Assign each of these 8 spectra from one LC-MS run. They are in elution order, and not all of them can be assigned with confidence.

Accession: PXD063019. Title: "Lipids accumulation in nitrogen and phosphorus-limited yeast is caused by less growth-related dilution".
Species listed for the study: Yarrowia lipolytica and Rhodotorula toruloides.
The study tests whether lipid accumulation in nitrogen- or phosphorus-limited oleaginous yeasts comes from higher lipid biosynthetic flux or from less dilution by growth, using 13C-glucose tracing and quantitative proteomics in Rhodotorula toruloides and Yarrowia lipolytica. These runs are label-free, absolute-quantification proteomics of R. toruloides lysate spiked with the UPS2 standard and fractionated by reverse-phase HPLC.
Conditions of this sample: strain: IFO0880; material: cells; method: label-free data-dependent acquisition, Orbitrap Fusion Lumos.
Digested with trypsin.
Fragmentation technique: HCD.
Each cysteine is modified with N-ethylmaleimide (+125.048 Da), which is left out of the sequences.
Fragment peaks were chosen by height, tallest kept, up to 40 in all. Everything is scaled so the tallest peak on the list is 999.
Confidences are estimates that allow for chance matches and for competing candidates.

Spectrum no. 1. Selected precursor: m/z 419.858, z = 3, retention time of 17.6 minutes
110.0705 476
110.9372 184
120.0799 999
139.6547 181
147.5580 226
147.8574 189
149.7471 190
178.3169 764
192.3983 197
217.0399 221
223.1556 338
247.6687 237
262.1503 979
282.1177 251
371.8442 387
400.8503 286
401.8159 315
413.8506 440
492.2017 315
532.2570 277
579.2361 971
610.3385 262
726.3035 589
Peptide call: GSHIHFSDDSR 0.90
Modified residues: none; Calculated monoisotopic mass: 1256.5534 Da
Fragment ions: [(110.0705, "H immonium"), (120.0799, "F immonium"), (262.1503, "y2"), (282.1177, "b3"), (400.8503, "y10 3+"), (413.8506, "precursor-H2O 3+"), (492.2017, "y4"), (532.2570, "b5"), (579.2361, "y5"), (726.3035, "y6")]

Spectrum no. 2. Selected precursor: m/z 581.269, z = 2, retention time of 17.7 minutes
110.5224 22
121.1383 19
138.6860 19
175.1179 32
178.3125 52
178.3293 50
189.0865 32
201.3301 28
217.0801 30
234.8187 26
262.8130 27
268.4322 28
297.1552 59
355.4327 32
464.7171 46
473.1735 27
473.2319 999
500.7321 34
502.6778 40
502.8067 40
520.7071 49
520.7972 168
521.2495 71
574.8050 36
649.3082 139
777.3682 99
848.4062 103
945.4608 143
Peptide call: TDPAQQSAMGR 0.98
Modified residues: none; Calculated monoisotopic mass: 1160.5244 Da
Fragment ions: [(175.1179, "y1"), (189.0865, "a2"), (217.0801, "b2"), (297.1552, "int PAQ"), (464.7171, "y9-NH3 2+"), (473.2319, "y9 2+"), (521.2495, "y5"), (649.3082, "y6"), (777.3682, "y7"), (848.4062, "y8"), (945.4608, "y9")]

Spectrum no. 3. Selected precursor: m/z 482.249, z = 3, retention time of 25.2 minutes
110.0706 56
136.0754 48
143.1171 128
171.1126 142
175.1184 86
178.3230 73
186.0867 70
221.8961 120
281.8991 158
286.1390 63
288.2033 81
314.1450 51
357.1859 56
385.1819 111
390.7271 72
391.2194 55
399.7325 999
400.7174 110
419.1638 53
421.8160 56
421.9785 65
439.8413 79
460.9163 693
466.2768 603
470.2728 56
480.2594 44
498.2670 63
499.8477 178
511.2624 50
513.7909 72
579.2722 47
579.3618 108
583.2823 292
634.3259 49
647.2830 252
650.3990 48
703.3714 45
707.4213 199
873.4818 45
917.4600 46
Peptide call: RM[+15.9949]DLDQRPELR 0.50
Fragment ions: [(175.1184, "y1"), (288.2033, "y2"), (390.7271, "y6-H2O 2+"), (391.2194, "y6-NH3 2+"), (399.7325, "y6 2+"), (460.9163, "precursor-CH4SO 3+"), (511.2624, "int QRPE"), (513.7909, "y8 2+"), (579.2722, "b9 2+"), (583.2823, "b5-CH4SO"), (647.2830, "b5")]

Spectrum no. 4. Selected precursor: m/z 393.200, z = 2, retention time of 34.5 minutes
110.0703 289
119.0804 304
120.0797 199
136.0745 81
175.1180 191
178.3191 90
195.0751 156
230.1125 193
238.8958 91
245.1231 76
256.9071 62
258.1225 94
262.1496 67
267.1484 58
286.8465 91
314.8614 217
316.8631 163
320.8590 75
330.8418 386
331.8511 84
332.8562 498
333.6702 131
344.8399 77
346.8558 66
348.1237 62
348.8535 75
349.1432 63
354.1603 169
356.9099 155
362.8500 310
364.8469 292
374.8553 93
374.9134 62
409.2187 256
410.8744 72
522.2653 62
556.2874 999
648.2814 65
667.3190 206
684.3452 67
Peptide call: ASAFFSR 0.40
Fragment ions: [(120.0797, "F immonium"), (175.1180, "y1"), (230.1125, "b3"), (245.1231, "y2-NH3"), (262.1496, "y2"), (409.2187, "y3"), (556.2874, "y4")]

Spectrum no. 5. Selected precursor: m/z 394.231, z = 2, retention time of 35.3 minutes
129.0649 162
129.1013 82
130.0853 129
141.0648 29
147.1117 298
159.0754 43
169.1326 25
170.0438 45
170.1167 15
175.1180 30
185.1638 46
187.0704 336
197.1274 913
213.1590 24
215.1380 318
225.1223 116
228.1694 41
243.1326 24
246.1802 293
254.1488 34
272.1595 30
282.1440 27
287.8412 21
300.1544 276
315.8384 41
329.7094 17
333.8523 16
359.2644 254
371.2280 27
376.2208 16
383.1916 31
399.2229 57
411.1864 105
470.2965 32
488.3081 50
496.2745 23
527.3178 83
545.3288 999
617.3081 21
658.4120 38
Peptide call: EIGEIVK 0.98
Modified residues: none; Calculated monoisotopic mass: 786.4487 Da
Fragment ions: [(129.1013, "y1-H2O"), (130.0853, "y1-NH3"), (147.1117, "y1"), (159.0754, "int GE-CO"), (185.1638, "int IV-CO"), (187.0704, "int GE"), (213.1590, "int IV"), (215.1380, "a2"), (225.1223, "b2-H2O"), (228.1694, "y2-H2O"), (243.1326, "b2"), (246.1802, "y2"), (272.1595, "a3"), (282.1440, "b3-H2O"), (300.1544, "b3"), (329.7094, "y6 2+"), (359.2644, "y3"), (399.2229, "int GEIV"), (411.1864, "b4-H2O"), (470.2965, "y4-H2O"), (488.3081, "y4"), (527.3178, "y5-H2O"), (545.3288, "y5"), (658.4120, "y6")]

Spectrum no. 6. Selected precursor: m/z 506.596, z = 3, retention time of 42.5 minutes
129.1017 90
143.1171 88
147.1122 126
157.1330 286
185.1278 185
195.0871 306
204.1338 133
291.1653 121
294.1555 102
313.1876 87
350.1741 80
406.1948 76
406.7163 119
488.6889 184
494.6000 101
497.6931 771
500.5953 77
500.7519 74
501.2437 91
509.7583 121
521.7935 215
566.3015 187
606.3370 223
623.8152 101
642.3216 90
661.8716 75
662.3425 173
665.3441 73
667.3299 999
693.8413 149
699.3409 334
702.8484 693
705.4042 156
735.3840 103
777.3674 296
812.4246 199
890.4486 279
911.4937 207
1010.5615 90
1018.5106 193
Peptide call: LASDIQLDMNNRK 0.99
Modified residues: none; Calculated monoisotopic mass: 1516.7668 Da
Fragment ions: [(129.1017, "y1-H2O"), (147.1122, "y1"), (157.1330, "a2"), (185.1278, "b2"), (500.5953, "precursor-H2O 3+"), (500.7519, "y8-H2O 2+"), (501.2437, "y8-NH3 2+"), (509.7583, "y8 2+"), (566.3015, "y9 2+"), (623.8152, "y10 2+"), (662.3425, "y5"), (667.3299, "y11 2+"), (693.8413, "y12-H2O 2+"), (702.8484, "y12 2+"), (777.3674, "y6"), (890.4486, "y7"), (1018.5106, "y8")]
Probable co-eluting peptide: GHVNVVVIGHVDSGK, charge 3, m/z 506.28; its peaks: b2 195.0871, y2 204.1338, y3 291.1653, b3 294.1555, y4 406.1948, b6 606.3370, y6 642.3216, y7 699.3409, b7 705.4042, y8 812.4246, y9 911.4937, y10 1010.5615

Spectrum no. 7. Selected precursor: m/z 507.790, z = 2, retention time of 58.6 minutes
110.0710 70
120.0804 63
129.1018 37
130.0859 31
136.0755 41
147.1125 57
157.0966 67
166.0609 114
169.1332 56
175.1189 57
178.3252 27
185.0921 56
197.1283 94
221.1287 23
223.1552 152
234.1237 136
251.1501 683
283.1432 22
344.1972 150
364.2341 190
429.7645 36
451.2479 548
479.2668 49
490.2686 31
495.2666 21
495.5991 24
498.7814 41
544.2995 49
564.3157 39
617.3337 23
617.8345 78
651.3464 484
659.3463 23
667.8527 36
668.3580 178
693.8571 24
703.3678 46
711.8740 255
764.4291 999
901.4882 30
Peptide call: LHISLFER 0.85
Modified residues: none; Calculated monoisotopic mass: 1013.5658 Da
Fragment ions: [(110.0710, "H immonium"), (120.0804, "F immonium"), (175.1189, "y1"), (223.1552, "a2"), (251.1501, "b2"), (364.2341, "b3"), (451.2479, "y7 2+"), (498.7814, "precursor-H2O 2+"), (564.3157, "y4"), (651.3464, "y5"), (764.4291, "y6"), (901.4882, "y7")]

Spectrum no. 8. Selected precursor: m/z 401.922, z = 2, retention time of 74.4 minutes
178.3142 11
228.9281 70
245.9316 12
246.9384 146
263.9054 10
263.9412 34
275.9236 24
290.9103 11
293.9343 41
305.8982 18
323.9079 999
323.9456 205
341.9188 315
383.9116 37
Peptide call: none found